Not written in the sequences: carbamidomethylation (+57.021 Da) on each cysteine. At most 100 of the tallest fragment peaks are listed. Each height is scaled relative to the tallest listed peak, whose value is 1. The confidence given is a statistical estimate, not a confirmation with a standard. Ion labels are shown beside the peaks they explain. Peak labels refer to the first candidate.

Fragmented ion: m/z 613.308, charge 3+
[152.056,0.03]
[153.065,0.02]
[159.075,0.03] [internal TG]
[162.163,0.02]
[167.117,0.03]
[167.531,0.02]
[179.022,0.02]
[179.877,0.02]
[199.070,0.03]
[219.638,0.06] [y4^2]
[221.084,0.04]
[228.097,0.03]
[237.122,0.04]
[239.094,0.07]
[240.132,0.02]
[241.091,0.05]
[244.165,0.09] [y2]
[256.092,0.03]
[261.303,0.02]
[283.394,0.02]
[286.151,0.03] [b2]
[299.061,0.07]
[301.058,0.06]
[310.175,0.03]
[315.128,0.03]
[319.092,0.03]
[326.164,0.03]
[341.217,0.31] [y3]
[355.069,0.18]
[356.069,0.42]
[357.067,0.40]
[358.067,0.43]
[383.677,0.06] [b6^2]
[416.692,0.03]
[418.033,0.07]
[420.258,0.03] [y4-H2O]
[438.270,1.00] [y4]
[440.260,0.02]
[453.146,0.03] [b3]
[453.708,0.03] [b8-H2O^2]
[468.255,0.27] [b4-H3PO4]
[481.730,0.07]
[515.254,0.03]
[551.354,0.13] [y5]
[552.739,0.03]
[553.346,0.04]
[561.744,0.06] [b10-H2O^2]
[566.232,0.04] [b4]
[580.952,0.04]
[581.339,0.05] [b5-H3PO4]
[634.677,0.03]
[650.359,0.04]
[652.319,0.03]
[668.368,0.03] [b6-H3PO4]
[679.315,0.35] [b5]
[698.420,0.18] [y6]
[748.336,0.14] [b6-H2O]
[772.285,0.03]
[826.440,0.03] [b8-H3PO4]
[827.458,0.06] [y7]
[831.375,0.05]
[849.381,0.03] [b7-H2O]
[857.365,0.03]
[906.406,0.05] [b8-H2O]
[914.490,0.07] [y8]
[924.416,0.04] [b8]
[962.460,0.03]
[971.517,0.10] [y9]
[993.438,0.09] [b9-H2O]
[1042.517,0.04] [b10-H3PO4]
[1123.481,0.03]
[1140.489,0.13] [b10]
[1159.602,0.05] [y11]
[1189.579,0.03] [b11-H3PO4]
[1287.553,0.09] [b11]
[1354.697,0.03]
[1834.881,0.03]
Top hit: RES[Phospho]IISTGSEFLPPPK
How sure: very high, 99%
Other candidates: none in contention
Mods: phosphorylation on S3
Theoretical neutral mass: 1836.9023 Da
Matched intensity: 57%
Cleavages seen: 13 of 15
Order not fixed by the main ion series: R1-E2, P15-K16

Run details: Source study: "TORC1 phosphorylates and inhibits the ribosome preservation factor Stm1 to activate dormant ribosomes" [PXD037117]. The study covers Saccharomyces cerevisiae and Homo sapiens. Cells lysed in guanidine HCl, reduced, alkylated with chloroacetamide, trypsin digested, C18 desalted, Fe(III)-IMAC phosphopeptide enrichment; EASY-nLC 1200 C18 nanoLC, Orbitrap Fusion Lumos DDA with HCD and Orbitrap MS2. Sample details: extract: phosphopeptides (Fe(III)-IMAC enrichment). Mass spectrometer: Orbitrap Fusion Lumos.